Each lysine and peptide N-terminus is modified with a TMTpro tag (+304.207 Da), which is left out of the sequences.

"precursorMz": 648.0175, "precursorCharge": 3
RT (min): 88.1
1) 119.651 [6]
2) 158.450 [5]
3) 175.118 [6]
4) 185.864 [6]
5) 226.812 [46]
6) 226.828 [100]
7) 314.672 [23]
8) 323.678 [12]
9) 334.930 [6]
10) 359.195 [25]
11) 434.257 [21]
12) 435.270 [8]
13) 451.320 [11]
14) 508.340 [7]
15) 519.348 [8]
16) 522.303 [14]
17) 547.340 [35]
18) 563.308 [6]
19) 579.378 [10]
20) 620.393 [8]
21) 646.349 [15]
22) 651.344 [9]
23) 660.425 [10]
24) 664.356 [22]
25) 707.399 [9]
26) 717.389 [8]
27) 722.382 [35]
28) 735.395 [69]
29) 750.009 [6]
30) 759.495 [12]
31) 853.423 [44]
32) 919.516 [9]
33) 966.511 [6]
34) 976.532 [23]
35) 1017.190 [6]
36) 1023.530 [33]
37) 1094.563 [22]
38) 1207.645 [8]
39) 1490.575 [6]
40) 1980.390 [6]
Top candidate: NGSTAIAGIMAESFLR - 99%
PTMs: only the fixed ones
Elemental formula: C78[13C]7H141N21[15N]2O26S
Precursor mass error: -0.4 ppm
Intensity explained: 48%
Backbone bonds with an ion: 12 of 15
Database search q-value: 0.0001
Annotation: 175.118 (y1), 435.270 (y3), 522.303 (y4), 563.308 (b3), 646.349 (b4-H2O), 651.344 (y5), 664.356 (b4), 707.399 (a5), 717.389 (b5-H2O), 722.382 (y6), 735.395 (b5), 853.423 (y7), 919.516 (b7), 966.511 (y8), 976.532 (b8), 1023.530 (y9), 1094.563 (y10), 1207.645 (y11)

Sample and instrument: Proteolytic enzyme: trypsin. Instrument = Orbitrap Fusion Lumos.